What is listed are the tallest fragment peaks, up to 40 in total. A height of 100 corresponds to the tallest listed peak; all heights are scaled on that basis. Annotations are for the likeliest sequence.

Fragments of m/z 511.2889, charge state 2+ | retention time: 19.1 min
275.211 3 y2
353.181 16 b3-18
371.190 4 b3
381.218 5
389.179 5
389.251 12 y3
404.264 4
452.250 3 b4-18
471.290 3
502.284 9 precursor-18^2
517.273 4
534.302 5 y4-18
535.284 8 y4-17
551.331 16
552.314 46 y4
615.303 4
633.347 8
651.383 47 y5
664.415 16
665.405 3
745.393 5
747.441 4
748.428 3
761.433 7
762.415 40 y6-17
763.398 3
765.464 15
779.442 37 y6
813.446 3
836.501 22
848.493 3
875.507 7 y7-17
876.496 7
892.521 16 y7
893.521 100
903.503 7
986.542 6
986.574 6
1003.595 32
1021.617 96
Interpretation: ELQVYNKK [firm, 99%]
Error: +2.8 ppm
Matched intensity: 40%
Cleavages seen: 6 of 7
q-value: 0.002
Species: Chryseobacterium nematophagum

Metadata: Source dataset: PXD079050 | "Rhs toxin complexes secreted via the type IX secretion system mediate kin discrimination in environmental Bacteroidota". In terms of species, the sample is from Chryseobacterium nematophagum. The sample: material: culture supernatant (secreted proteins); time: overnight culture; extract: TCA precipitation. Protease used: trypsin. Spectra were acquired on timsTOF HT.